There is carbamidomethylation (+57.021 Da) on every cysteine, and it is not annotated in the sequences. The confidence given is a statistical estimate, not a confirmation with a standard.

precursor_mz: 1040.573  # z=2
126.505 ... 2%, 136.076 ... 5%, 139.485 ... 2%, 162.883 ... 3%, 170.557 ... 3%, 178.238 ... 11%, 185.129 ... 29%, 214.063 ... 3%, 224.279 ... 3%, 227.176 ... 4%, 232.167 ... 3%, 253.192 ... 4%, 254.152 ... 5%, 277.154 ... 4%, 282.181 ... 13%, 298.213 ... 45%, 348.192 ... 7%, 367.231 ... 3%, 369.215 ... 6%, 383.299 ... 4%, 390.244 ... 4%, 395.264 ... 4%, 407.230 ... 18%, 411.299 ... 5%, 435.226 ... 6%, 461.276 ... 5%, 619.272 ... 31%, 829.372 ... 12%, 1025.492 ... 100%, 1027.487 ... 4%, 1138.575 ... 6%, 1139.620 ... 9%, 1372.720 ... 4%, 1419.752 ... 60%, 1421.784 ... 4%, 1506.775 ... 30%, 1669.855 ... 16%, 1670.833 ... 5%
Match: IALLYSPALIPVSGYDPYK
Conf.: confident
Formula: C101H154N20O27
Cleavages seen: 9 of 18
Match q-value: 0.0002
Fragment annotation:
126.505 ... 2% unknown, 136.076 ... 5% Imm-Y, 139.485 ... 2% unknown, 162.883 ... 3% unknown, 170.557 ... 3% unknown, 178.238 ... 11% unknown, 185.129 ... 29% b2+, 214.063 ... 3% unknown, 224.279 ... 3% unknown, 227.176 ... 4% internal LL, 232.167 ... 3% unknown, 253.192 ... 4% unknown, 254.152 ... 5% unknown, 277.154 ... 4% internal LY, 282.181 ... 13% internal PAL, 298.213 ... 45% b3+, 348.192 ... 7% unknown, 367.231 ... 3% unknown, 369.215 ... 6% internal SPAL, 383.299 ... 4% a4+, 390.244 ... 4% unknown, 395.264 ... 4% internal PALI, 407.230 ... 18% y3+, 411.299 ... 5% b4+, 435.226 ... 6% unknown, 461.276 ... 5% internal ALLY, 619.272 ... 31% internal PVSGYD, 829.372 ... 12% y7+, 1025.492 ... 100% y9+, 1027.487 ... 4% unknown, 1138.575 ... 6% y10+, 1139.620 ... 9% unknown, 1372.720 ... 4% unknown, 1419.752 ... 60% y13+, 1421.784 ... 4% unknown, 1506.775 ... 30% y14+, 1669.855 ... 16% y15+, 1670.833 ... 5% unknown

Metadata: Organisms in this study: Spodoptera frugiperda and Trichoplusia ni. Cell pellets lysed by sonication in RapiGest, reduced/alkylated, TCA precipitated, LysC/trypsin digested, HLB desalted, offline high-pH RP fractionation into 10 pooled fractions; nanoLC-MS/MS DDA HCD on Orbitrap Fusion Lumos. Recorded for this sample: strain: High Five; material: cells; extract: tryptic peptides, high pH reversed-phase prefractionated; method: MaxQuant Andromeda peak list, HCD FTMS. The protease used was trypsin. Fragment peaks have been charge-reduced to 1+ wherever their charge could be determined.